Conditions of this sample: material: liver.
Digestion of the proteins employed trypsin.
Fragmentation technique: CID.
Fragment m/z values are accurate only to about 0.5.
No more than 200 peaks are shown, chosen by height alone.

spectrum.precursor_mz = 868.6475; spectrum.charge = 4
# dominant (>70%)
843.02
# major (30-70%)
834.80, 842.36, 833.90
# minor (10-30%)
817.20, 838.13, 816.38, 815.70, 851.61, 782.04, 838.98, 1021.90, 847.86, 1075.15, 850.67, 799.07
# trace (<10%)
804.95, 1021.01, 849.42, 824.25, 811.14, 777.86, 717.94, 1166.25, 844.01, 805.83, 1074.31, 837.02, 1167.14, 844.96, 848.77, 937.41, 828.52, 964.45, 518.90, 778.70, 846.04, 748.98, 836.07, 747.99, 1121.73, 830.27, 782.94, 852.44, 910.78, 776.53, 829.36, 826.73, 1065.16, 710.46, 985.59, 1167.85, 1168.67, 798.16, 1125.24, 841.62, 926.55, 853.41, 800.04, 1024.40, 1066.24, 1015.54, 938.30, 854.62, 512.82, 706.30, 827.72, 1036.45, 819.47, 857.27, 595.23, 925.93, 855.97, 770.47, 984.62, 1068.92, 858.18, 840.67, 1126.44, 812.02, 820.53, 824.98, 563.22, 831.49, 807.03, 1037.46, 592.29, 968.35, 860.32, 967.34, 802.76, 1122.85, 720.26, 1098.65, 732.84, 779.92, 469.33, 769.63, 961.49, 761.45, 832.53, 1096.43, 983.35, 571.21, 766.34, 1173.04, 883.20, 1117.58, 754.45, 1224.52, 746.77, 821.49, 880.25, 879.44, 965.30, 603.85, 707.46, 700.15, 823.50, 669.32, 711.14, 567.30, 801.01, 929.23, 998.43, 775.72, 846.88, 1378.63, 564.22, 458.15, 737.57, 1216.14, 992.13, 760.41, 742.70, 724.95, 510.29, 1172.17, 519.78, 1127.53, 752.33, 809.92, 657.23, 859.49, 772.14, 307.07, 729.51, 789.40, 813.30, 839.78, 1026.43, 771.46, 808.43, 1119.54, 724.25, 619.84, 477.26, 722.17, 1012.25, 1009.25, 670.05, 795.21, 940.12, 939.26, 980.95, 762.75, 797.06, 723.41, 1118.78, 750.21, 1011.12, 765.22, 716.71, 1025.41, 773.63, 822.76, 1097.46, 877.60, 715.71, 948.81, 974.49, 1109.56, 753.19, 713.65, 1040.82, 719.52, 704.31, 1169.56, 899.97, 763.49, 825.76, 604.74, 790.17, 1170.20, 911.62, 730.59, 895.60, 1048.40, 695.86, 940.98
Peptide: [+57.0215]-LHNPPTVNYPPNQGQMDLC[+57.0215]ITSGC[+57.0215]QDGLC[+57.0215]K (doubtful) / LHNPPTVNYPPNQGQMD[+57.0215]LC[+57.0215]ITSGC[+57.0215]QDGLC[+57.0215]K (doubtful)
Marked peaks (best match): {"592.29": "y5", "720.26": "y6", "816.38": "b7", "937.41": "y8", "938.30": "y8 isotope", "1024.40": "y9", "1025.41": "y9 isotope"}